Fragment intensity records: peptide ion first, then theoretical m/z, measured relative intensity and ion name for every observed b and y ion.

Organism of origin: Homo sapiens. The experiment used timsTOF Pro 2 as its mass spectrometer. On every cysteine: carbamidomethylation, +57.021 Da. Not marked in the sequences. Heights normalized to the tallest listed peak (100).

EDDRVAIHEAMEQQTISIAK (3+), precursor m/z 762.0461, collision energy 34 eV
468.730 <100> [b8++],
634.290 <76> [b11++],
933.936 <45> [b16++],
826.870 <39> [b14++],
568.770 <37> [b10++],
762.841 <35> [b13++],
418.266 <34> [y4+],
1148.598 <32> [y10+],
1017.557 <32> [y9+],
760.456 <29> [y7+],
877.394 <28> [b15++],
799.394 <19> [b7+],
888.515 <18> [y8+],
686.310 <13> [b6+]

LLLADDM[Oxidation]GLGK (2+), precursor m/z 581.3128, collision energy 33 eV
521.275 <100> [y5+],
317.218 <93> [y3+],
822.366 <52> [y8+],
1048.534 <52> [y10+],
227.175 <50> [b2+],
636.302 <48> [y6+],
641.350 <42> [b6+],
340.259 <40> [b3+],
935.450 <40> [y9+],
751.329 <24> [y7+]

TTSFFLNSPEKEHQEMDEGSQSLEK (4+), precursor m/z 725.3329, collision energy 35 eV
748.384 <100> [y7+],
276.155 <97> [y2+],
1044.463 <94> [y18++],
697.356 <93> [b6+],
1000.947 <89> [y17++],
584.271 <80> [b5+],
1101.484 <77> [y19++],
1158.026 <77> [y20++],
1011.449 <72> [b17++],
877.426 <56> [y8+],
992.453 <54> [y9+],
691.362 <51> [y6+],
476.271 <47> [y4+],
1252.536 <39> [y11+],
1123.494 <24> [y10+]

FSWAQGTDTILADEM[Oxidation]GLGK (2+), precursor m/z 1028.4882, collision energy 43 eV
949.466 <100> [y9+],
374.240 <90> [y4+],
620.283 <82> [b5+],
765.345 <67> [y7+],
836.382 <67> [y8+],
421.187 <66> [b3+],
204.134 <57> [y2+],
650.318 <47> [y6+],
521.275 <40> [y5+],
1564.752 <36> [y15+],
1062.550 <29> [y10+],
1436.694 <29> [y14+],
1163.598 <28> [y11+],
778.352 <27> [b7+],
1220.595 <25> [b11+],
1107.510 <18> [b10+]

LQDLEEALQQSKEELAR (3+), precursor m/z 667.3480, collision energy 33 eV
879.947 <100> [y15++],
728.346 <85> [b6+],
601.330 <80> [y10++],
765.892 <79> [y13++],
1088.569 <79> [y9+],
756.881 <77> [b13++],
617.325 <74> [y5+],
357.177 <37> [b3+],
1201.654 <25> [y10+]